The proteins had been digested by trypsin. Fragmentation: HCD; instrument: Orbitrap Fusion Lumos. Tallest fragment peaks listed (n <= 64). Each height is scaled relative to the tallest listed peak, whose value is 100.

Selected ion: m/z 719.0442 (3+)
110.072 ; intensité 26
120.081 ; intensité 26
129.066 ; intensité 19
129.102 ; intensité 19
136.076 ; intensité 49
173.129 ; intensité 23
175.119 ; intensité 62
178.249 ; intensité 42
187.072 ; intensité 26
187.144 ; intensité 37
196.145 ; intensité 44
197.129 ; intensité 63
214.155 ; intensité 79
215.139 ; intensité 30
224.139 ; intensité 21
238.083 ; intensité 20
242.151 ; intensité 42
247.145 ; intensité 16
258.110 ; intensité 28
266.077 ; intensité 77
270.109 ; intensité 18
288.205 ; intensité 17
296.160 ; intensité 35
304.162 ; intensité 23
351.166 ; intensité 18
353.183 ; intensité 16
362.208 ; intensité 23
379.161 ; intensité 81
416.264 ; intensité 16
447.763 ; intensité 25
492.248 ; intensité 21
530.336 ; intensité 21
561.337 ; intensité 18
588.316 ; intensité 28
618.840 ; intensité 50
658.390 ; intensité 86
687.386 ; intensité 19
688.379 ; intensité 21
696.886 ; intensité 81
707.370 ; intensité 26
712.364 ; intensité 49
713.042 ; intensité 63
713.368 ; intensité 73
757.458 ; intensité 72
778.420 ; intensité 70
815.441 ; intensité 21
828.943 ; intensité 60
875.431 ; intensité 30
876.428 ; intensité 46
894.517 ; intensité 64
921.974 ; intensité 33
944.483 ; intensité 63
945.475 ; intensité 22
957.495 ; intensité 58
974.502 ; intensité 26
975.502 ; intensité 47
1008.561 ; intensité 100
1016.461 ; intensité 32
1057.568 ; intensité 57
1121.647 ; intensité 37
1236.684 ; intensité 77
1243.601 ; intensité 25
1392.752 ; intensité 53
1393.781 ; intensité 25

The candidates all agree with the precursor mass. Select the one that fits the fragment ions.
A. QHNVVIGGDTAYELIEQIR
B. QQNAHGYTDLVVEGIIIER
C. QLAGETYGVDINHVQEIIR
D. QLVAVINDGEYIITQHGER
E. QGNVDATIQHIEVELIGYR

C, sequence QLAGETYGVDINHVQEIIR.

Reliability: firm
Assigned peaks: {"175.119": "y1", "288.205": "y2", "530.336": "y4", "658.390": "y5", "757.458": "y6", "894.517": "y7", "447.763": "y7++", "1008.561": "y8", "1121.647": "y9", "1236.684": "y10", "618.840": "y10++", "1392.752": "y12", "696.886": "y12++", "778.420": "y13++", "828.943": "y14++", "921.974": "y16++", "957.495": "y17++", "242.151": "b2", "688.379": "y12-NH3++", "224.139": "b2-H2O", "296.160": "b3-NH3", "353.183": "b4-NH3", "1243.601": "b12-H2O", "214.155": "a2", "713.042": "p-H2O+++", "713.368": "p-NH3+++", "129.066": "AG internal", "187.072": "GE internal", "258.110": "QE internal", "110.072": "imm(H)", "136.076": "imm(Y)"}